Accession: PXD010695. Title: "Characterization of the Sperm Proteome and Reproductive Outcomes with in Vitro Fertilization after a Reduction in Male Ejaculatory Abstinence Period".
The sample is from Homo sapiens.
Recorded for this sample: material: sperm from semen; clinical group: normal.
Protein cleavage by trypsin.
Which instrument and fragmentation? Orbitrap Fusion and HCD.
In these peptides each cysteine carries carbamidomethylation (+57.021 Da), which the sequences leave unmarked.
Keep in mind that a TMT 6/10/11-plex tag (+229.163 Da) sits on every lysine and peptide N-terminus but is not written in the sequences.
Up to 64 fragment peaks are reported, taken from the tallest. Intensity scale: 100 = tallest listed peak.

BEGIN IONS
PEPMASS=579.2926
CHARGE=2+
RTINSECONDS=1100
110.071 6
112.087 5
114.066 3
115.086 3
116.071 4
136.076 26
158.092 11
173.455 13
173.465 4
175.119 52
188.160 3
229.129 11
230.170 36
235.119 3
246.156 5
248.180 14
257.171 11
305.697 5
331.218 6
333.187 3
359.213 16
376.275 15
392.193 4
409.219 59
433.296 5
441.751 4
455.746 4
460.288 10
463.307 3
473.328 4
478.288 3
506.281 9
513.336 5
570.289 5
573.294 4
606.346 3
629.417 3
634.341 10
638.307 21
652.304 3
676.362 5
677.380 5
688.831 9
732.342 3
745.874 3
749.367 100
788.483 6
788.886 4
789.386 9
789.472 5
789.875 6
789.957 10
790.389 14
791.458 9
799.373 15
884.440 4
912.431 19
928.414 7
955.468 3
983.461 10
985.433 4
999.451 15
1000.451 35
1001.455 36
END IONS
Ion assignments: 175.119: y1 +R; 246.156: y2 +A; 409.219: y3 +Y; 652.304: y5 +QD; 799.373: y6 +F; 359.213: b1 +E; 506.281: b2 +F; 634.341: b3 +Q; 749.367: b4 +D; 912.431: b5 +Y; 983.461: b6 +A; 158.092: y1-17; 229.129: y2-17; 392.193: y3-17; 732.342: b4-17; 331.218: a1; 478.288: a2; 606.346: a3; 884.440: a5; 955.468: a6; 570.289: prec-18^2+; 112.087: imm. R-17; 136.076: imm. Y; 230.170: cleaved tag
What it could be: {"EFQDYAR": "very strong"}
Mass error: -0.8 ppm
Bonds covered: 6 of 6
Source protein: Cilia- and flagella- associated protein 210 (CFAP210, Q0VFZ6)
Residues: 470-476
Protein's organism: Homo sapiens